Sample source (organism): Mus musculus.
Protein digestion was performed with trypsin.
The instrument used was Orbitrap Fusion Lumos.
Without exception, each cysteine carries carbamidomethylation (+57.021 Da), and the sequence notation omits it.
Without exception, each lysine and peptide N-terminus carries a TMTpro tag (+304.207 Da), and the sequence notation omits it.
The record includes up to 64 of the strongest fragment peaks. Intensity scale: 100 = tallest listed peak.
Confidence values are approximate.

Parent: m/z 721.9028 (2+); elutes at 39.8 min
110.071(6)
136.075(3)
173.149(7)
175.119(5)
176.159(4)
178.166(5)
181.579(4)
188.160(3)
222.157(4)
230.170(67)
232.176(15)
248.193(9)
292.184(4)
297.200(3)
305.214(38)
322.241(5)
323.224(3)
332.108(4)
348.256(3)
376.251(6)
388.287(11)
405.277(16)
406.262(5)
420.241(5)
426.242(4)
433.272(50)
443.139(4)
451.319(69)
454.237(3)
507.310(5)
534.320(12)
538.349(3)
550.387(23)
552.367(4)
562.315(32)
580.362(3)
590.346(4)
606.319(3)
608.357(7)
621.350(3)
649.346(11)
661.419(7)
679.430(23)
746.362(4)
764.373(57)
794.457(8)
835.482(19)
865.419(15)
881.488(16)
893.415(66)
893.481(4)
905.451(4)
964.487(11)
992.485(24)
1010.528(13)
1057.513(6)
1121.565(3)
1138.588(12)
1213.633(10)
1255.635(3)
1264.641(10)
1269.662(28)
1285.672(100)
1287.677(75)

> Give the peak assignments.
intact tag (305.214), internal-ESD (332.108), a1 (405.277), b1 (433.272), y1 (451.319), a2 (534.320), y2 (550.387), b2 (562.315), a3 (621.350), b3 (649.346), y3-H2O (661.419), y3 (679.430), b4-H2O (746.362), b4 (764.373), y4 (794.457), a5 (865.419), y5 (881.488), b5 (893.415), a6 (964.487), b6 (992.485), y6 (1010.528)

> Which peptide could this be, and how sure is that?
  QESDEVK - 99%

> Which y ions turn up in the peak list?
y1, y2, y3, y4, y5 and y6.

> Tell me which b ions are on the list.
b1, b2, b3, b4, b5 and b6.

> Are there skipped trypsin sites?
Missed sites: 0.

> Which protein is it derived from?
U3 small nucleolar ribonucleoprotein protein MPP10 (Mphosph10, Q810V0), residues 352 to 358.